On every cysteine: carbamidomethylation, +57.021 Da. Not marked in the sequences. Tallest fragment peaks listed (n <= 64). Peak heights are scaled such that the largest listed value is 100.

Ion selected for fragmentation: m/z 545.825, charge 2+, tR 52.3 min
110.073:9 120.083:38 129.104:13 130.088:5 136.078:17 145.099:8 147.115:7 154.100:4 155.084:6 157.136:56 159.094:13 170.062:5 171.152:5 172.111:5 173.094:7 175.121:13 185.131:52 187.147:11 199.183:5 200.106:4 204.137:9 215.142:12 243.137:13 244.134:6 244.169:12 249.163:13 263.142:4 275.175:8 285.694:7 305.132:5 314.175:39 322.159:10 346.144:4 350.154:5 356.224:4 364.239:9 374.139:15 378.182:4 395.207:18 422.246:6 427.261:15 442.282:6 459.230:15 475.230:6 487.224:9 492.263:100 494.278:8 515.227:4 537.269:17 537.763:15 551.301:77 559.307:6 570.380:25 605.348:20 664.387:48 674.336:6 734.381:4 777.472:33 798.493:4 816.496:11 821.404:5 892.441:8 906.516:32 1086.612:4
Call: ALELIGVGYR (0.99)
PTMs: none; Formula: C50H83N13O14; Monoisotopic mass: 1089.6182 Da; Explained intensity: 46%; Bonds covered: 7 of 9; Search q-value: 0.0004; Precursor neutral mass: 1089.635 Da; Order not shown by the fragments: A1-L2, G8-Y9
Fragment annotation:
Imm-Y	136.078
a2	157.136
y1	175.121
b2	185.131
int LE-CO	215.142
int LE	243.137
b3	314.175
int LEL	356.224
y3-NH3	378.182
y3	395.207
b4	427.261
y4	494.278
y5	551.301
y6	664.387
y7	777.472
y8	906.516

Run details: Sample details: material: bacterial cells; medium: meat simulation medium; time: exponential growth phase. The peptides come from proteins digested with trypsin. Instrument used: Q Exactive HF-X. Fragmentation used: HCD.